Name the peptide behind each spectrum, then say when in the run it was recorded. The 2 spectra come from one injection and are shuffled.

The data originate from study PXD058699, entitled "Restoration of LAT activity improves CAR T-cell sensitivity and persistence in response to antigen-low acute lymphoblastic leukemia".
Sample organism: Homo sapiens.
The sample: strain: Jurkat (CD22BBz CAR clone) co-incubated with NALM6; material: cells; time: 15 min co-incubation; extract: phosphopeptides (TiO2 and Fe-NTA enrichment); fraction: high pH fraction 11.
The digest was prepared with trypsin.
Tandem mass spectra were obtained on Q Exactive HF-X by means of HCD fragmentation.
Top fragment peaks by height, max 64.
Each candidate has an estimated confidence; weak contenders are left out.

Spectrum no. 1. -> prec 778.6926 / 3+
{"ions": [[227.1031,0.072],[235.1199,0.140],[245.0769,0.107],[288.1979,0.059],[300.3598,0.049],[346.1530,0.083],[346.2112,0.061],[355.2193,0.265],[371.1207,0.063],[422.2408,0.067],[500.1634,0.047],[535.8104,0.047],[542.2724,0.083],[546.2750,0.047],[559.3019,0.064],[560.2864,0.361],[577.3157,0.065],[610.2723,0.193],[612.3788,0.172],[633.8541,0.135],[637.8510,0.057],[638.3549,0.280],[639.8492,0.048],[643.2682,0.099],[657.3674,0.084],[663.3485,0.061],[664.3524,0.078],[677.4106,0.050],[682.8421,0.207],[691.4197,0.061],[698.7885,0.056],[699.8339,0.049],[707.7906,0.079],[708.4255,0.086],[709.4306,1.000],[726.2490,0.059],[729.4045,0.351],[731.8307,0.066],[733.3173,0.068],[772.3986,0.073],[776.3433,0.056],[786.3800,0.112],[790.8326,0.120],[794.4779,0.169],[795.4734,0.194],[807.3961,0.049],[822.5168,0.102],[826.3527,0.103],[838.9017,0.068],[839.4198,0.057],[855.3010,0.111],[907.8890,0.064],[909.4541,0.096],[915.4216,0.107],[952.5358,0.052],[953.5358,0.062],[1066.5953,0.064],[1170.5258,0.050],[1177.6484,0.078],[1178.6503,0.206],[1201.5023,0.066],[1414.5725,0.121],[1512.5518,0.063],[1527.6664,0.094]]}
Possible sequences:
#1 HPEPVPEEGS[+79.9663]EDELPPQVHK[+4.0251] | 99%
Explained peaks: y6 at 709.4306; b5 at 560.2864; y6++ at 355.2193; y5 at 612.3788; b2 at 235.1199; b13-H3PO4 at 1414.5725; b7 at 786.3800; int ED at 245.0769; b8 at 915.4216; y7 at 822.5168; b12-H3PO4++ at 643.2682; b14-H3PO4 at 1527.6664; b5-H2O at 542.2724; b3-H2O at 346.1530; b13-H3PO4++ at 707.7906; int PE at 227.1031; int PPQV at 422.2408; int PPQVH at 559.3019; y9 at 1066.5953; b13 at 1512.5518; y2 at 288.1979
RT: 56.3 min

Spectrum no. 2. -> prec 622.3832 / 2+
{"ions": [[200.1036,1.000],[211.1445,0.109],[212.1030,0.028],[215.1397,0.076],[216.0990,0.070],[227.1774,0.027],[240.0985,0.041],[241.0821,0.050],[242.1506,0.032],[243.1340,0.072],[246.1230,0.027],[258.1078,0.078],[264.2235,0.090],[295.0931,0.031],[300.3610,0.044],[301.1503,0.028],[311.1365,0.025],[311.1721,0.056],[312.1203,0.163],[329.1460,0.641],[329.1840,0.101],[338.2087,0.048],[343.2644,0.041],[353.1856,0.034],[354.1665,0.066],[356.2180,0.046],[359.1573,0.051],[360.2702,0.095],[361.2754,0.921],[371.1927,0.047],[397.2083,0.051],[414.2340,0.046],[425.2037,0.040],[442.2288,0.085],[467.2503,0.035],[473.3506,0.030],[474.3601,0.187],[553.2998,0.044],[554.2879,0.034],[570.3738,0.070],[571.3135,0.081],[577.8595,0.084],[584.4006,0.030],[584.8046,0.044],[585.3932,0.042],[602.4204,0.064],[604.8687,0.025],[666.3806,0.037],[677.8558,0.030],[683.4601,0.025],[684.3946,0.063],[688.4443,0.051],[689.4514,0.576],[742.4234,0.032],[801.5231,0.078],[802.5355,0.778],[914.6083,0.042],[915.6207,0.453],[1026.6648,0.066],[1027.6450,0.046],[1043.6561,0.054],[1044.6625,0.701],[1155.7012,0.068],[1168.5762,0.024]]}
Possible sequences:
#1 AQEILSQLPIK[+4.0251] | 99%
Explained peaks: b2 at 200.1036; y3 at 361.2754; y7 at 802.5355; y9 at 1044.6625; b3 at 329.1460; y6 at 689.4514; y8 at 915.6207; y4 at 474.3601; b3-NH3 at 312.1203; int LP at 211.1445; int LSQ at 329.1840; y2 at 264.2235; b4 at 442.2288; y10-H2O++ at 577.8595; int QE at 258.1078; int EI-CO at 215.1397; int EI at 243.1340; int SQ at 216.0990; y10-NH3 at 1155.7012; y5 at 602.4204; int LSQ-H2O at 311.1721; int EIL-H2O at 338.2087; int QEI at 371.1927; int EIL at 356.2180; a4 at 414.2340; y9-NH3 at 1027.6450; y5-NH3 at 585.3932; int QE-H2O at 240.0985; y3-H2O at 343.2644; b4-NH3 at 425.2037; int QEI-H2O at 353.1856; int QL at 242.1506; a3 at 301.1503; int IL at 227.1774; b3-H2O at 311.1365
RT: 82.9 min